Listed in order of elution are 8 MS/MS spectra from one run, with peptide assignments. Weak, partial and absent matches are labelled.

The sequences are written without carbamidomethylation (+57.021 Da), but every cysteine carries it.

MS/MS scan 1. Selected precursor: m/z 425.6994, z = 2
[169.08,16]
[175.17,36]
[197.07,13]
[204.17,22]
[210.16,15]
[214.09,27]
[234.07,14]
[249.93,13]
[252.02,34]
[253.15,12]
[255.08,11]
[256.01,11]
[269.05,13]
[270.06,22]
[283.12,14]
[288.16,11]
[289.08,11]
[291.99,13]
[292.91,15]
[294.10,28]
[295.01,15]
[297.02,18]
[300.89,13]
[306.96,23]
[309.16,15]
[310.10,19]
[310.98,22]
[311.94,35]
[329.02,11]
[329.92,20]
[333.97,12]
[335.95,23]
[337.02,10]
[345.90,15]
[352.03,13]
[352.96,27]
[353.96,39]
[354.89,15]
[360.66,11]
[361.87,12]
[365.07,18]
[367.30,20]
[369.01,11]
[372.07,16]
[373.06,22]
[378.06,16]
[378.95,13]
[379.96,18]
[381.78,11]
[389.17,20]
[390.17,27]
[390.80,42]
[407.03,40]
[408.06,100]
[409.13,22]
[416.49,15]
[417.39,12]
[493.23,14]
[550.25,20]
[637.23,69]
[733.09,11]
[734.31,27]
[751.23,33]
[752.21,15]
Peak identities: 197.07 = b2-17, 204.17 = y2, 214.09 = b2, 283.12 = b3-18, 389.17 = y4-17, 493.23 = y5, 550.25 = y6, 637.23 = y7, 734.31 = y8-17, 751.23 = y8, 752.21 = y8 isotope
Best candidate: VNSGSSDGK, 80%; something else, 20%
Observed mass: 849.384 Da

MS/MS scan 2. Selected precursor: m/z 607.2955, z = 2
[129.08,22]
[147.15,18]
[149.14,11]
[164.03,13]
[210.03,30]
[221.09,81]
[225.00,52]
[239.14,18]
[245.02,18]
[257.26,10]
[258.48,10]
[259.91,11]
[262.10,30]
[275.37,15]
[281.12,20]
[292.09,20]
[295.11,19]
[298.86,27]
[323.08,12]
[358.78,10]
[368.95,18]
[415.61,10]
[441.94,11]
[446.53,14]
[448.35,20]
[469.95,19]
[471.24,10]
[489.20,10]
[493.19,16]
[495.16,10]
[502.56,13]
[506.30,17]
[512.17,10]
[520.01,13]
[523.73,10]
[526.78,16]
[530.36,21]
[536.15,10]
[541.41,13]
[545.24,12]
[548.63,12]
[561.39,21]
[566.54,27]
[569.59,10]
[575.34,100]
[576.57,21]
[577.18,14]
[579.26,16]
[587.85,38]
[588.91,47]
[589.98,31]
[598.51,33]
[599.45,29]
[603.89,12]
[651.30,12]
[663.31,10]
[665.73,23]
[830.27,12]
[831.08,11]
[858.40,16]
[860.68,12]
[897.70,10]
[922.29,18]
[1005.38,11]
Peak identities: no ion series assigned
Best candidate: not identified
Observed mass: 1212.576 Da

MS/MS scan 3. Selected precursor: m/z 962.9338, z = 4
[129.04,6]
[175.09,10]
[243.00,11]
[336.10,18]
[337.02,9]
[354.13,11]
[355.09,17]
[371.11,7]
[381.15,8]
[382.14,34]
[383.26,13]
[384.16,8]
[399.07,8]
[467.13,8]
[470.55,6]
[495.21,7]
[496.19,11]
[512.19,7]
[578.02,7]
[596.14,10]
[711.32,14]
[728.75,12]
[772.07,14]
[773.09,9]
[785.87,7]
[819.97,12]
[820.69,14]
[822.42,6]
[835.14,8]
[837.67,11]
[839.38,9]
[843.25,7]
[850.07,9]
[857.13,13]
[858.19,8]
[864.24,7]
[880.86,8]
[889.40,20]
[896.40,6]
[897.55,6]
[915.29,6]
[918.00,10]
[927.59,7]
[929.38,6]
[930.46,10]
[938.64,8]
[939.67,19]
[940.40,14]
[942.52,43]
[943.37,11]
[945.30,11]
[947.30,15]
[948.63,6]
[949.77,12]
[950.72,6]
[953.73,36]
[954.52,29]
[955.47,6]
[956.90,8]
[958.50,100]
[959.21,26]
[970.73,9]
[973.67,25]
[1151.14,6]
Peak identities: no ion series assigned
Best candidate: none found
Observed mass: 3847.706 Da

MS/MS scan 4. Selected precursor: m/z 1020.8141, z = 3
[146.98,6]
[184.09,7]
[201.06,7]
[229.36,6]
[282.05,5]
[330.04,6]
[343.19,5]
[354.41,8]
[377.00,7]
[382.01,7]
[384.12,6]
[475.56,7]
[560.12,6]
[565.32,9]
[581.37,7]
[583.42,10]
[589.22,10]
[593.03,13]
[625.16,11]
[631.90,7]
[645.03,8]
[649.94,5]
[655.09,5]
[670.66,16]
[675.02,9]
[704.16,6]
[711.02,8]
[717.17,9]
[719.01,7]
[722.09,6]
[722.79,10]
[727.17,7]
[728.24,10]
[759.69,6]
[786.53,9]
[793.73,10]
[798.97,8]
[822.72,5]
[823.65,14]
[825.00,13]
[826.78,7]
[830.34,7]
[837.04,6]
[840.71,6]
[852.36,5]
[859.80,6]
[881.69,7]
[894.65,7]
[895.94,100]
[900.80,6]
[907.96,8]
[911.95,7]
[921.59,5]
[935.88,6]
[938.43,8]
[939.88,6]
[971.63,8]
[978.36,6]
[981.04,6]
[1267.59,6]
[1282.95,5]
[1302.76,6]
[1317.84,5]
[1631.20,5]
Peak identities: no ion series assigned
Best candidate: no reliable match
Observed mass: 3059.420 Da

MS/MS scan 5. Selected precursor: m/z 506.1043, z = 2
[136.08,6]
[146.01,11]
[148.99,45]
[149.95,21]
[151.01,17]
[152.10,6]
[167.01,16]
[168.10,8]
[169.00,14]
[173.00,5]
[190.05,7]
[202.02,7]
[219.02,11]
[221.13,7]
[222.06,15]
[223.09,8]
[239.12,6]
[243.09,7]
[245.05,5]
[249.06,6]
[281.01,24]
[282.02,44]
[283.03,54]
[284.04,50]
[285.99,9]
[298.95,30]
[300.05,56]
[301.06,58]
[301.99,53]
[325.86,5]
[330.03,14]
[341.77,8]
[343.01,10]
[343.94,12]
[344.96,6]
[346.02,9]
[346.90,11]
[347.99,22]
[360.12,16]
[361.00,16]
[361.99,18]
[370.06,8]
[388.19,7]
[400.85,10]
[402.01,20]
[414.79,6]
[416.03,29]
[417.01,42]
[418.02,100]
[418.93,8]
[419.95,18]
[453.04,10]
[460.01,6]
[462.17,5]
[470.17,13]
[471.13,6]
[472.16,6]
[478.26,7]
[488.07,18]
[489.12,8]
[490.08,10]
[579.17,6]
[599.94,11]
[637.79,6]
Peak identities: no ion series assigned
Best candidate: no confident match
Observed mass: 1010.194 Da

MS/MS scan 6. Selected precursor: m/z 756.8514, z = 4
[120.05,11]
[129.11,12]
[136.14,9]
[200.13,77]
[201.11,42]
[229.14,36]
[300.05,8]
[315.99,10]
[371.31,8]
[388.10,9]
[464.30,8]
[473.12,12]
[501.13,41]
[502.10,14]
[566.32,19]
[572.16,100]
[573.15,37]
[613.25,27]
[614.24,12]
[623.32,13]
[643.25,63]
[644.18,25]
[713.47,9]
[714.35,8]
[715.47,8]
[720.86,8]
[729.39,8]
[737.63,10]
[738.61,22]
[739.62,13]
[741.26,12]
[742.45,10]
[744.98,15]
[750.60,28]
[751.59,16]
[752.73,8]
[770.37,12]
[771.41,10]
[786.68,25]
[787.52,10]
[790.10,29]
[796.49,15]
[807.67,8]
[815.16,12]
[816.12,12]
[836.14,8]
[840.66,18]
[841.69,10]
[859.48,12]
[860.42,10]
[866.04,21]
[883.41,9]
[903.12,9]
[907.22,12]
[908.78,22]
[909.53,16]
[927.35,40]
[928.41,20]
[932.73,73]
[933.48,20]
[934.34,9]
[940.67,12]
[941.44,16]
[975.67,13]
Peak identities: no ion series assigned
Best candidate: no reliable match
Observed mass: 3023.376 Da

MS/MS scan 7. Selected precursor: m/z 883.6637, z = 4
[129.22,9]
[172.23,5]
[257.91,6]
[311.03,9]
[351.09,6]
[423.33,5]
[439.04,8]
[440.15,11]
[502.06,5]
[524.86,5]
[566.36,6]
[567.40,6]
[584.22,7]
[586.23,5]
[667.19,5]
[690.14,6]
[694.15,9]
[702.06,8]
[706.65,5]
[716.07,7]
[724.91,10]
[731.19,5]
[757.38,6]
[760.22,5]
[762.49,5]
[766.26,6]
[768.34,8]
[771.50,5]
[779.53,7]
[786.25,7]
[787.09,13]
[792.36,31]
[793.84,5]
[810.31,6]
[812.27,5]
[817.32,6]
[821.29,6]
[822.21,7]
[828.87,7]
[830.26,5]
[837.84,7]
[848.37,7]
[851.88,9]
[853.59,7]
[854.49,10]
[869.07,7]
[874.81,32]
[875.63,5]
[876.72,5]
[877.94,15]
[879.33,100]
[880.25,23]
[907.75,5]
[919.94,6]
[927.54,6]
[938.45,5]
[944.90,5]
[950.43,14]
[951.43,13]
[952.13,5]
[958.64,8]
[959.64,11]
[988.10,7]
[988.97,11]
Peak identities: no ion series assigned
Best candidate: unassigned
Observed mass: 3530.626 Da

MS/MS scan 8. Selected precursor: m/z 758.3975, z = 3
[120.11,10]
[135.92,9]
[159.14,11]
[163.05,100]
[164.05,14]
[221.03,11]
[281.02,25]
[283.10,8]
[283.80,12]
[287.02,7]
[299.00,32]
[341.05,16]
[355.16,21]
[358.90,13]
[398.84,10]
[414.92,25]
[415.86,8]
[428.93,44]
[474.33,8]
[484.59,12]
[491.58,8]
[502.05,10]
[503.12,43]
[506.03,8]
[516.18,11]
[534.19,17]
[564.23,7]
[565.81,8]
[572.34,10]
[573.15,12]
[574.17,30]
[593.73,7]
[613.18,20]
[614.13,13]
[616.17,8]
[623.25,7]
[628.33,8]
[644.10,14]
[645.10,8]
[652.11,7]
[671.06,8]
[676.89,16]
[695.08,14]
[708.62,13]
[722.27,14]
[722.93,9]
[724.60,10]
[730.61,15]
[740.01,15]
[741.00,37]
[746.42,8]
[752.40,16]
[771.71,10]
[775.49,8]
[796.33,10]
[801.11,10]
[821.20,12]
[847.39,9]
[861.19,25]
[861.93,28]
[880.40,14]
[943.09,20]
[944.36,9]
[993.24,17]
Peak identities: no ion series assigned
Best candidate: unknown
Observed mass: 2272.171 Da

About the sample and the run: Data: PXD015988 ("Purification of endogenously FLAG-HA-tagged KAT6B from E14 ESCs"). The sample analysed here came from Mus musculus. Endogenous KAT6B was tagged at its N-terminus with FLAG-HA by CRISPR editing in mouse E14 embryonic stem cells, and KAT6B with its associated proteins was purified from nuclear extract by anti-FLAG affinity purification to identify interaction partners. Three replicate purifications were analysed. Recorded for this sample: strain: E14 embryonic stem cells; material: nuclear extract; genotype: endogenous N-terminal FLAG-HA-tagged Kat6b; treatment: FLAG affinity purification, bait KAT6B; extract: anti-FLAG pull-down eluate, in-gel trypsin digest. Proteolytic enzyme: trypsin. Note that the data were acquired on Orbitrap Fusion Lumos with HCD fragmentation. Fragment masses are of low resolution, good to about 0.5 m/z.